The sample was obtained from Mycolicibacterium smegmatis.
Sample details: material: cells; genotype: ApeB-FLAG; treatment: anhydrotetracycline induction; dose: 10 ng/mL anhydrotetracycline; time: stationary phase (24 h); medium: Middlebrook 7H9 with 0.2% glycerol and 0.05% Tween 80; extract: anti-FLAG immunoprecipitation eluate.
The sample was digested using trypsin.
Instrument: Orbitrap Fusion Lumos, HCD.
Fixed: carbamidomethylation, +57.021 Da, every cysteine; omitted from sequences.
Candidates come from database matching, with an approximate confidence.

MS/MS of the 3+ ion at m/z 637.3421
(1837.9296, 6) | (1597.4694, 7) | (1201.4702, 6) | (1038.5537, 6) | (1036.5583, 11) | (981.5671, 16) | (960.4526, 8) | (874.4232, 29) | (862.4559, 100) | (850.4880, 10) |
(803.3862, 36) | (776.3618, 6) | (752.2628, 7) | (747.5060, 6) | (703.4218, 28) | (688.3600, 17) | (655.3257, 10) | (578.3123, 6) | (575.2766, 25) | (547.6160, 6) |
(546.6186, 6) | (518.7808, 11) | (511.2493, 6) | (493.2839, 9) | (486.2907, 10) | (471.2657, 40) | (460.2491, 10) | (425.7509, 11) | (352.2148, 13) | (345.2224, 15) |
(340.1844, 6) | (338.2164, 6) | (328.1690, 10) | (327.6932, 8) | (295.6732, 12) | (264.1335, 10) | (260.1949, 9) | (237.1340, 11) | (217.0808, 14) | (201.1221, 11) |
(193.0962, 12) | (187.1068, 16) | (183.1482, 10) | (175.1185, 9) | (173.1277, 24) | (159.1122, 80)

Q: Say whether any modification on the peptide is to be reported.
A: No modification to report.

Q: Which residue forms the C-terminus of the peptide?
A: Residue: arginine (R).

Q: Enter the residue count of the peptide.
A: The peptide is 18 residues long.

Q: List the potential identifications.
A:
1) SVPARPAPLFADIDDVAR (confidence 99%)

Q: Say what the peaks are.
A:
| m/z | ion |
|---|---|
| 862.4559 | y16++ |
| 159.1122 | a2 |
| 803.3862 | y7 |
| 874.4232 | y8 |
| 575.2766 | y5 |
| 688.3600 | y6 |
| 187.1068 | b2 |
| 345.2224 | y3 |
| 295.6732 | b6-H2O++ |
| 460.2491 | y4 |
| 175.1185 | y1 |
| 493.2839 | b5-H2O |
| 511.2493 | y9++ |

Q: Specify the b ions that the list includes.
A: b2.